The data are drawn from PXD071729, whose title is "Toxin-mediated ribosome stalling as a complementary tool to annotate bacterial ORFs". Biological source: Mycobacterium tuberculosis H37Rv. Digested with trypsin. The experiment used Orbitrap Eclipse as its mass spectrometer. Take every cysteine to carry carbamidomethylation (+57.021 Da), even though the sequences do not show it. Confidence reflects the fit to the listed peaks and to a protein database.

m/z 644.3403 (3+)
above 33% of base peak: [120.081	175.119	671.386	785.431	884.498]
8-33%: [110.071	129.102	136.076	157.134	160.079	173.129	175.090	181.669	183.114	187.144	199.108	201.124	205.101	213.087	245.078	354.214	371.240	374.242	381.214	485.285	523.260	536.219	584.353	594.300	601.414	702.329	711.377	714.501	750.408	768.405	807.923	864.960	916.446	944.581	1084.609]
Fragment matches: [(175.119, "y1 +R"), (371.240, "y3 +PV"), (485.285, "y4 +N"), (584.353, "y5 +V"), (671.386, "y6 +S"), (785.431, "y7 +N"), (884.498, "y8 +V"), (1084.609, "y10 +SL"), (536.219, "b5"), (354.214, "y3-17"), (768.405, "y7-17"), (175.090, "a2"), (173.129, "IS-28 internal"), (183.114, "IS-18 internal"), (199.108, "PT internal"), (201.124, "IS internal"), (120.081, "immonium F")]
Best match: MAADFPTISLVNSVNPVR (prob. 99%)
Monoisotopic mass: 1929.9982 Da; Intensity explained: 59%; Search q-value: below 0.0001; Source protein: Threonine synthase (thrC, P9WG59); Location: 152-169; Taxon: Mycobacterium tuberculosis; Observed mass: 1929.999 Da; Order not fixed by the main ion series: M1-F5, P6-I8, S9-L10, P16-V17